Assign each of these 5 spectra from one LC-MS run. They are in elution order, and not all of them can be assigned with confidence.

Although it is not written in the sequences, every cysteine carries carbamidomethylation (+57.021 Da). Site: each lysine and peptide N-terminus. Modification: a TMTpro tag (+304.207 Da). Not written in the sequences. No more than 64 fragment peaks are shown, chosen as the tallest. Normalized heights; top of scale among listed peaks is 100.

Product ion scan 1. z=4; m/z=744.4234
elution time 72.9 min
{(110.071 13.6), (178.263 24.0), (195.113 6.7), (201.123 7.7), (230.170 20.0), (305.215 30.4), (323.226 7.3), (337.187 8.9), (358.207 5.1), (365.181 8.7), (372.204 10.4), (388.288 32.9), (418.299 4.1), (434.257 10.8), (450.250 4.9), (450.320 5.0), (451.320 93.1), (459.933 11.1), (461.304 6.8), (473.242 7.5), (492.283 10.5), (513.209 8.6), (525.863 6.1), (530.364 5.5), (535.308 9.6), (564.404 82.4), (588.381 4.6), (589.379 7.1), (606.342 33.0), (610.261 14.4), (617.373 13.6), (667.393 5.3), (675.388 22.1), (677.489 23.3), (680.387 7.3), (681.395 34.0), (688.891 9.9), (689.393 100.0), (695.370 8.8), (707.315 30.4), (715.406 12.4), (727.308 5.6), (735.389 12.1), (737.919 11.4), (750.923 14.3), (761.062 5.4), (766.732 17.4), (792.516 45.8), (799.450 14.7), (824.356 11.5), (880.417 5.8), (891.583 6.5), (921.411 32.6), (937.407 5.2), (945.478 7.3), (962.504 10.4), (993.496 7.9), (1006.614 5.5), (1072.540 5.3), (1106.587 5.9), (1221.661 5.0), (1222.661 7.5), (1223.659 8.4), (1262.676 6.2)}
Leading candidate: ETAHW(+15.99)KPPPWNDVDILK
Match confidence: 0.80
Close rivals: ETAH(+15.99)WKPPPWNDVDILK (prob. 0.10)
Neutral mass: 2973.664 Da
Assignments for the leading candidate:
{(110.071 13.6) Imm-H, (178.263 24.0) n/a, (195.113 6.7) int PP, (201.123 7.7) n/a, (230.170 20.0) n/a, (305.215 30.4) intact tag, (323.226 7.3) n/a, (337.187 8.9) n/a, (358.207 5.1) n/a, (365.181 8.7) n/a, (372.204 10.4) b4^2, (388.288 32.9) n/a, (418.299 4.1) n/a, (434.257 10.8) b1, (450.250 4.9) n/a, (450.320 5.0) n/a, (451.320 93.1) y1, (459.933 11.1) b6^3, (461.304 6.8) n/a, (473.242 7.5) b5^2, (492.283 10.5) b7^3, (513.209 8.6) int PWND, (525.863 6.1) n/a, (530.364 5.5) int KP, (535.308 9.6) b2, (564.404 82.4) y2, (588.381 4.6) n/a, (589.379 7.1) n/a, (606.342 33.0) b3, (610.261 14.4) int PPWND, (617.373 13.6) n/a, (667.393 5.3) n/a, (675.388 22.1) n/a, (677.489 23.3) y3, (680.387 7.3) b6-H2O^2, (681.395 34.0) n/a, (688.891 9.9) n/a, (689.393 100.0) b6^2, (695.370 8.8) b12^3, (707.315 30.4) int PPPWND, (715.406 12.4) n/a, (727.308 5.6) int PWNDVD, (735.389 12.1) n/a, (737.919 11.4) b7^2, (750.923 14.3) y10^2, (761.062 5.4) n/a, (766.732 17.4) b14^3, (792.516 45.8) y4, (799.450 14.7) y11^2, (824.356 11.5) n/a, (880.417 5.8) n/a, (891.583 6.5) y5, (921.411 32.6) n/a, (937.407 5.2) n/a, (945.478 7.3) b5, (962.504 10.4) n/a, (993.496 7.9) n/a, (1006.614 5.5) y6, (1072.540 5.3) n/a, (1106.587 5.9) n/a, (1221.661 5.0) n/a, (1222.661 7.5) n/a, (1223.659 8.4) n/a, (1262.676 6.2) b16^2}

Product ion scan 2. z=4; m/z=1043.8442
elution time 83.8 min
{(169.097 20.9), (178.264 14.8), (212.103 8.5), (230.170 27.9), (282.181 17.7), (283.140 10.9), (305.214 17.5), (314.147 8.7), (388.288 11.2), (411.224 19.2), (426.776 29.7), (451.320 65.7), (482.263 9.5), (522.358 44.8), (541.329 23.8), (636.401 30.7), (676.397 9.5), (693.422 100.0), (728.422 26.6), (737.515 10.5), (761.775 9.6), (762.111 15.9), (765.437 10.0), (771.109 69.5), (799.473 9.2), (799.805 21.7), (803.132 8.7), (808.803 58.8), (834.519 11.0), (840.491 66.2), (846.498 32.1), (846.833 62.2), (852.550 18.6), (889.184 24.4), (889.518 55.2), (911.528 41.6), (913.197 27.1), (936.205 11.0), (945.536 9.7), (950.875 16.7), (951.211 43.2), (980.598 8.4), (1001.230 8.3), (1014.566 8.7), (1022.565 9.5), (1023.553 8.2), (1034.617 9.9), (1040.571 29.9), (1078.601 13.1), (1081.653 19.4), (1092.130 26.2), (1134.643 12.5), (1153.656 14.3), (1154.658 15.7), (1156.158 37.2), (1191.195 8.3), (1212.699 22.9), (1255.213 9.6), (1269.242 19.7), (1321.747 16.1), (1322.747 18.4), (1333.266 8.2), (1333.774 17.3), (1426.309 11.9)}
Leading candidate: KDQTPGKGTLEDQIIQANPALEAFGNAK isolated at M+1
Match confidence: 0.45
Close rivals: KDQTPGKGTLEDQIIQAN(+0.98)PALEAFGNAK (prob. 0.40); KDQTPGKGTLEDQIIQ(+0.98)ANPALEAFGNAK (prob. 0.10)
Neutral mass: 4171.348 Da (M+1 peak)
Assignments for the leading candidate:
{(169.097 20.9) int PA, (178.264 14.8) n/a, (212.103 8.5) int NP, (230.170 27.9) n/a, (282.181 17.7) int PAL, (283.140 10.9) int ANP, (305.214 17.5) intact tag, (314.147 8.7) int QAN, (388.288 11.2) n/a, (411.224 19.2) int PALE, (426.776 29.7) b2^2, (451.320 65.7) y1, (482.263 9.5) int PALEA, (522.358 44.8) y2, (541.329 23.8) b4^2, (636.401 30.7) y3, (676.397 9.5) y4-NH3, (693.422 100.0) y4, (728.422 26.6) b12^3, (737.515 10.5) b1, (761.775 9.6) n/a, (762.111 15.9) n/a, (765.437 10.0) n/a, (771.109 69.5) b13^3, (799.473 9.2) n/a, (799.805 21.7) n/a, (803.132 8.7) n/a, (808.803 58.8) b14^3, (834.519 11.0) b7^2, (840.491 66.2) y5, (846.498 32.1) b15^3, (846.833 62.2) b15^3 isotope, (852.550 18.6) b2, (889.184 24.4) b16^3, (889.518 55.2) b16^3 isotope, (911.528 41.6) y6, (913.197 27.1) n/a, (936.205 11.0) n/a, (945.536 9.7) n/a, (950.875 16.7) b18^3, (951.211 43.2) b18^3 isotope, (980.598 8.4) b3, (1001.230 8.3) n/a, (1014.566 8.7) n/a, (1022.565 9.5) y7-H2O, (1023.553 8.2) y7-NH3, (1034.617 9.9) b11^2, (1040.571 29.9) y7, (1078.601 13.1) n/a, (1081.653 19.4) b4, (1092.130 26.2) b12^2, (1134.643 12.5) n/a, (1153.656 14.3) y8, (1154.658 15.7) y8 isotope, (1156.158 37.2) b13^2, (1191.195 8.3) n/a, (1212.699 22.9) b14^2, (1255.213 9.6) n/a, (1269.242 19.7) b15^2, (1321.747 16.1) y10, (1322.747 18.4) y10 isotope, (1333.266 8.2) b16^2, (1333.774 17.3) b16^2 isotope, (1426.309 11.9) n/a}

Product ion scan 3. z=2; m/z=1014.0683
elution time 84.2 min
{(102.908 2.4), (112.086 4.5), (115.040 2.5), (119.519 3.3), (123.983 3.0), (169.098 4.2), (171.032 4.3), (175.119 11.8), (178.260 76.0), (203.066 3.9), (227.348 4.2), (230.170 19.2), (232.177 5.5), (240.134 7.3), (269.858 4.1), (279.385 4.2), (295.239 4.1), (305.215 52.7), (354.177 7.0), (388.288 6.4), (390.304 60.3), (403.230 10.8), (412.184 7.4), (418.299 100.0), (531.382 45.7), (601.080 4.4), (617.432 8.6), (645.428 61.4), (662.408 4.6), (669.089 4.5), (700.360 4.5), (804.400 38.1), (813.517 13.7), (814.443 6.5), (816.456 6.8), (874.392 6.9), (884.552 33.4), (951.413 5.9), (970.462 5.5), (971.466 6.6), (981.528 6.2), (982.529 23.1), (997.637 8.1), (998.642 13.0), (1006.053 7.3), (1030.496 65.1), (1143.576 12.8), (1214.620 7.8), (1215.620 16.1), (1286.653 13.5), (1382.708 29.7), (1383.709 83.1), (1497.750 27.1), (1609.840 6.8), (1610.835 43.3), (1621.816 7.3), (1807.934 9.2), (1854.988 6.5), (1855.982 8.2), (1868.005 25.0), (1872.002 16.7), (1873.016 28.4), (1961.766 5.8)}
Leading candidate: ILNPAAIPEGQFID(-18.01)SR
Match confidence: 0.55
Close rivals: ILNPAAIPEGQFIDS(-18.01)R (prob. 0.30)
Neutral mass: 2026.122 Da
Assignments for the leading candidate:
{(102.908 2.4) n/a, (112.086 4.5) Imm-R-NH3, (115.040 2.5) n/a, (119.519 3.3) n/a, (123.983 3.0) n/a, (169.098 4.2) int PA, (171.032 4.3) n/a, (175.119 11.8) y1, (178.260 76.0) n/a, (203.066 3.9) n/a, (227.348 4.2) n/a, (230.170 19.2) n/a, (232.177 5.5) n/a, (240.134 7.3) int PAA, (269.858 4.1) n/a, (279.385 4.2) n/a, (295.239 4.1) n/a, (305.215 52.7) intact tag, (354.177 7.0) int NPAA, (388.288 6.4) n/a, (390.304 60.3) a1, (403.230 10.8) n/a, (412.184 7.4) int PEGQ, (418.299 100.0) b1, (531.382 45.7) b2, (601.080 4.4) n/a, (617.432 8.6) a3, (645.428 61.4) b3, (662.408 4.6) n/a, (669.089 4.5) n/a, (700.360 4.5) n/a, (804.400 38.1) y7, (813.517 13.7) b5, (814.443 6.5) n/a, (816.456 6.8) n/a, (874.392 6.9) n/a, (884.552 33.4) b6, (951.413 5.9) n/a, (970.462 5.5) n/a, (971.466 6.6) n/a, (981.528 6.2) n/a, (982.529 23.1) n/a, (997.637 8.1) b7, (998.642 13.0) n/a, (1006.053 7.3) n/a, (1030.496 65.1) y9, (1143.576 12.8) y10, (1214.620 7.8) y11, (1215.620 16.1) n/a, (1286.653 13.5) n/a, (1382.708 29.7) y13, (1383.709 83.1) n/a, (1497.750 27.1) n/a, (1609.840 6.8) y15, (1610.835 43.3) n/a, (1621.816 7.3) n/a, (1807.934 9.2) n/a, (1854.988 6.5) n/a, (1855.982 8.2) n/a, (1868.005 25.0) n/a, (1872.002 16.7) n/a, (1873.016 28.4) n/a, (1961.766 5.8) n/a}

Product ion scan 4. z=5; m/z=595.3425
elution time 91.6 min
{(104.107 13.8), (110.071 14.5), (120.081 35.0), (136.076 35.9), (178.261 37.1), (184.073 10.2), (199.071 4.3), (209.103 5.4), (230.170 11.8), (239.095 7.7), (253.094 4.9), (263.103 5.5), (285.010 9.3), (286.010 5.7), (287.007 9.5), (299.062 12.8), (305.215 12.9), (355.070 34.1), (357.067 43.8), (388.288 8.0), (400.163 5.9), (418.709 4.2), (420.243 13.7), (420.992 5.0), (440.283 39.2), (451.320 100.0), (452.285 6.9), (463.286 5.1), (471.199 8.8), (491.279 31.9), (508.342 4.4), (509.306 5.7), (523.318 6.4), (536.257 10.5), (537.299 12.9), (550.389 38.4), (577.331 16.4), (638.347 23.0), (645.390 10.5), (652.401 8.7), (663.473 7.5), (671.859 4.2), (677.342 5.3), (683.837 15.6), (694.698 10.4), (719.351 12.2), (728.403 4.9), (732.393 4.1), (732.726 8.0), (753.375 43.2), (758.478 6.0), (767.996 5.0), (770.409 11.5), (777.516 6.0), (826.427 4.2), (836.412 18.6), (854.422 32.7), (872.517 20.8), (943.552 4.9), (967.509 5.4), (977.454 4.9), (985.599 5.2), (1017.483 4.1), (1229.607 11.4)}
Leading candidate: DAFDTLFDHAPDKLNLVK isolated at M+1
Match confidence: 0.99
Close rivals: -
Theoretical neutral mass: 2970.6636 Da
Neutral mass: 2971.676 Da (M+1 peak)
Assignments:
{(104.107 13.8) n/a, (110.071 14.5) Imm-H, (120.081 35.0) Imm-F, (136.076 35.9) n/a, (178.261 37.1) n/a, (184.073 10.2) n/a, (199.071 4.3) n/a, (209.103 5.4) int HA, (230.170 11.8) n/a, (239.095 7.7) n/a, (253.094 4.9) int DH, (263.103 5.5) int FD, (285.010 9.3) n/a, (286.010 5.7) n/a, (287.007 9.5) n/a, (299.062 12.8) n/a, (305.215 12.9) intact tag, (355.070 34.1) n/a, (357.067 43.8) n/a, (388.288 8.0) n/a, (400.163 5.9) int FDH, (418.709 4.2) n/a, (420.243 13.7) b1, (420.992 5.0) n/a, (440.283 39.2) n/a, (451.320 100.0) y1, (452.285 6.9) n/a, (463.286 5.1) a2, (471.199 8.8) int FDHA, (491.279 31.9) b2, (508.342 4.4) n/a, (509.306 5.7) n/a, (523.318 6.4) n/a, (536.257 10.5) n/a, (537.299 12.9) n/a, (550.389 38.4) y2, (577.331 16.4) n/a, (638.347 23.0) b3, (645.390 10.5) int PDK, (652.401 8.7) n/a, (663.473 7.5) y3, (671.859 4.2) n/a, (677.342 5.3) n/a, (683.837 15.6) b9^2, (694.698 10.4) b13^3, (719.351 12.2) b10^2, (728.403 4.9) n/a, (732.393 4.1) b14^3, (732.726 8.0) b14^3 isotope, (753.375 43.2) b4, (758.478 6.0) int PDKL, (767.996 5.0) y8^2, (770.409 11.5) b15^3, (777.516 6.0) y4, (826.427 4.2) a5, (836.412 18.6) b5-H2O, (854.422 32.7) b5, (872.517 20.8) int PDKLN, (943.552 4.9) n/a, (967.509 5.4) b6, (977.454 4.9) n/a, (985.599 5.2) int PDKLNL, (1017.483 4.1) n/a, (1229.607 11.4) b8}

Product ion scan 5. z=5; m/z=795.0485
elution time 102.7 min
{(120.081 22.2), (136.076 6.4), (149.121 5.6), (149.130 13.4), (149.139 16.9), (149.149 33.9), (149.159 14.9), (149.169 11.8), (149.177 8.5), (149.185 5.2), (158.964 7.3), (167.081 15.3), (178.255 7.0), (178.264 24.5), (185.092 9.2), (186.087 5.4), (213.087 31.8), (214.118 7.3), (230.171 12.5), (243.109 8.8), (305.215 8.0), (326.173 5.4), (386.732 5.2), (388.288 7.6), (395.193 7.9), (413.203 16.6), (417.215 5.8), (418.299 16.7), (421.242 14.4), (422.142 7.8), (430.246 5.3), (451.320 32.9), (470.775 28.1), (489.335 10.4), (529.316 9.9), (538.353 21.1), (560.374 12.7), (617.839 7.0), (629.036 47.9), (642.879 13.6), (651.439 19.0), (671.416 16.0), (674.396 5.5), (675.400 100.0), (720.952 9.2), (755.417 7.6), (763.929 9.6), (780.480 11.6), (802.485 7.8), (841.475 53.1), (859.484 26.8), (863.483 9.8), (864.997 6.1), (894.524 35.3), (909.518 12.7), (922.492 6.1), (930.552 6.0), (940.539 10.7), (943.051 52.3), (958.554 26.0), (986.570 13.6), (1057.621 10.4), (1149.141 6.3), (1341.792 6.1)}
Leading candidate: LAADPSVVNLGQGFPDISPPSYVKEELSK isolated at M+1
Match confidence: 0.99
Close rivals: -
Theoretical neutral mass: 3969.1921 Da
Neutral mass: 3970.206 Da (M+1 peak)
Assignments:
{(120.081 22.2) Imm-F, (136.076 6.4) Imm-Y, (149.121 5.6) n/a, (149.130 13.4) n/a, (149.139 16.9) n/a, (149.149 33.9) n/a, (149.159 14.9) n/a, (149.169 11.8) n/a, (149.177 8.5) n/a, (149.185 5.2) n/a, (158.964 7.3) n/a, (167.081 15.3) int PS-H2O, (178.255 7.0) n/a, (178.264 24.5) n/a, (185.092 9.2) int PS, (186.087 5.4) int GQ, (213.087 31.8) int DP, (214.118 7.3) int VN, (230.171 12.5) n/a, (243.109 8.8) int GQG, (305.215 8.0) intact tag, (326.173 5.4) int PDI, (386.732 5.2) n/a, (388.288 7.6) n/a, (395.193 7.9) n/a, (413.203 16.6) int PDIS, (417.215 5.8) n/a, (418.299 16.7) b1, (421.242 14.4) n/a, (422.142 7.8) n/a, (430.246 5.3) n/a, (451.320 32.9) y1, (470.775 28.1) n/a, (489.335 10.4) b2, (529.316 9.9) n/a, (538.353 21.1) y2, (560.374 12.7) b3, (617.839 7.0) n/a, (629.036 47.9) y11^3, (642.879 13.6) n/a, (651.439 19.0) y3, (671.416 16.0) y6^2, (674.396 5.5) n/a, (675.400 100.0) b4, (720.952 9.2) y7^2, (755.417 7.6) n/a, (763.929 9.6) n/a, (780.480 11.6) y4, (802.485 7.8) y8^2, (841.475 53.1) b6-H2O, (859.484 26.8) b6, (863.483 9.8) n/a, (864.997 6.1) n/a, (894.524 35.3) y10^2, (909.518 12.7) y5, (922.492 6.1) n/a, (930.552 6.0) n/a, (940.539 10.7) b7-H2O, (943.051 52.3) y11^2, (958.554 26.0) b7, (986.570 13.6) y12^2, (1057.621 10.4) b8, (1149.141 6.3) y15^2, (1341.792 6.1) n/a}

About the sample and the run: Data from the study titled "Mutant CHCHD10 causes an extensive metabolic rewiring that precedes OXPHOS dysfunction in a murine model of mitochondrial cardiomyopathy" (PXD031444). The specimen is from Mus musculus. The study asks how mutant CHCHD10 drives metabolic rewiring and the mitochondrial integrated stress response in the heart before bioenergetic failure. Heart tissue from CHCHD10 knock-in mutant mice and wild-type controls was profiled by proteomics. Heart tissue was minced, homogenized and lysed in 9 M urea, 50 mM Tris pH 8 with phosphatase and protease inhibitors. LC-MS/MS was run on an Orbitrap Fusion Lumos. Enzyme used for proteolysis: trypsin. Spectra were acquired by HCD fragmentation; the instrument was Orbitrap Fusion Lumos.